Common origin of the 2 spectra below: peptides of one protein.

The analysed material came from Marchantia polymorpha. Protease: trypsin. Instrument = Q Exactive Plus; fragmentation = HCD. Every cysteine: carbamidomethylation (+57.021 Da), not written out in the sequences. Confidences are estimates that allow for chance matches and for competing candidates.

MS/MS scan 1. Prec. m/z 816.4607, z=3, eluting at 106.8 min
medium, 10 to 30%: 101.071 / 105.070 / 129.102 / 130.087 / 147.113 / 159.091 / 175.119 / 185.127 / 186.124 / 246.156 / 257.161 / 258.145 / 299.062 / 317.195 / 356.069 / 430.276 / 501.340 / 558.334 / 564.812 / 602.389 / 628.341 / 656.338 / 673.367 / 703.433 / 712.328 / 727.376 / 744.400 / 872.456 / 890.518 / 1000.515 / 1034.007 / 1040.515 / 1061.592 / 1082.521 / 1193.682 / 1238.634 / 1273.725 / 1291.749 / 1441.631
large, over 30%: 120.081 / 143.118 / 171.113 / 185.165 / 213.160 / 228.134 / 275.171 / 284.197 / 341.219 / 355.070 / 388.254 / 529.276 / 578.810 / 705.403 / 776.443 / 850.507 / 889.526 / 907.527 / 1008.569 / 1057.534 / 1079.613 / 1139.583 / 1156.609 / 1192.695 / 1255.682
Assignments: 147.113 = y1 +K, 275.171 = y2 +Q, 388.254 = y3 +I, 501.340 = y4 +I, 602.389 = y5 +T, 703.433 = y6 +T, 850.507 = y7 +F, 907.527 = y8 +G, 1008.569 = y9 +T, 1079.613 = y10 +A, 1192.695 = y11 +I, 1291.749 = y12 +V, 228.134 = b2 +IN, 341.219 = b3 +I, 673.367 = b6 +FNA, 744.400 = b7 +A, 872.456 = b8 +Q, 1000.515 = b9 +Q, 1057.534 = b10 +G, 1156.609 = b11 +V, 1255.682 = b12 +V, 129.102 = y1-H2O, 130.087 = y1-NH3, 257.161 = y2-H2O, 258.145 = y2-NH3, 889.526 = y8-H2O, 1061.592 = y10-H2O, 656.338 = b6-NH3, 727.376 = b7-NH3, 1040.515 = b10-NH3, 1139.583 = b11-NH3, 1238.634 = b12-NH3, 185.127 = internal IA, 185.165 = internal VI-CO, 213.160 = internal VI, 284.197 = internal VIA, 101.071 = immonium Q, 120.081 = immonium F
Candidates, best first:
* INIFNAAQQGVVIATGFTTIIQK: secure

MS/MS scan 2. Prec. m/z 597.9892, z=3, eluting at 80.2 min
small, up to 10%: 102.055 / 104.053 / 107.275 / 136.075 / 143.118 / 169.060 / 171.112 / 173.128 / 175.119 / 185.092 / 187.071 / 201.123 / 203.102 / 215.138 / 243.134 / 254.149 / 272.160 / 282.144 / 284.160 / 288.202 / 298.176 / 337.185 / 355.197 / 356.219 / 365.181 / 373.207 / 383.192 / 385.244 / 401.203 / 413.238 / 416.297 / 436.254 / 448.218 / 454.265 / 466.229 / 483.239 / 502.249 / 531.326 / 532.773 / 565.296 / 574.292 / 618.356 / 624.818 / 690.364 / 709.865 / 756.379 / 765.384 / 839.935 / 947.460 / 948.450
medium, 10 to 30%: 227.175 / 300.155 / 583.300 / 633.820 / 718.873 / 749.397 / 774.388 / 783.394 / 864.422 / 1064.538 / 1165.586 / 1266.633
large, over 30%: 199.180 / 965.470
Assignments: 175.119 = y1 +R, 288.202 = y2 +L, 416.297 = y3 +K, 531.326 = y4 +D, 618.356 = y5 +S, 749.397 = y6 +M, 864.422 = y7 +D, 965.470 = y8 +T, 483.239 = y8++, 1064.538 = y9 +V, 532.773 = y9++, 1165.586 = y10 +T, 583.300 = y10++, 1266.633 = y11 +T, 633.820 = y11++, 690.364 = y12++ +L, 718.873 = y13++ +G, 783.394 = y14++ +E, 839.935 = y15++ +I, 227.175 = b2 +II, 356.219 = b3 +E, 413.238 = b4 +G, 947.460 = y8-H2O, 948.450 = y8-NH3, 574.292 = y10-H2O++, 624.818 = y11-H2O++, 709.865 = y13-H2O++, 774.388 = y14-H2O++, 199.180 = a2, 385.244 = a4, 143.118 = internal GL-CO, 169.060 = internal EG-H2O, 171.112 = internal GL, 173.128 = internal TV-CO, 185.092 = internal TT-H2O, 187.071 = internal EG, 201.123 = internal TV, 203.102 = internal TT, 215.138 = internal LT, 243.134 = internal IE, 254.149 = internal GLT-H2O, 272.160 = internal GLT, 282.144 = internal IEG-H2O, 300.155 = internal IEG, 373.207 = internal GLTT, 401.203 = internal EGLT, 102.055 = immonium E, 104.053 = immonium M
Candidates, best first:
* IIEGLTTVTDMSDKLR: secure

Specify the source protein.
Uncharacterized protein (MARPO_0112s0050, A0A2R6WC40).

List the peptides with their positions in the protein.
INIFNAAQQGVVIATGFTTIIQK (235-257), IIEGLTTVTDMSDKLR (382-397).

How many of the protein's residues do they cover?
Sequence coverage is 4% (39 of 1076 residues).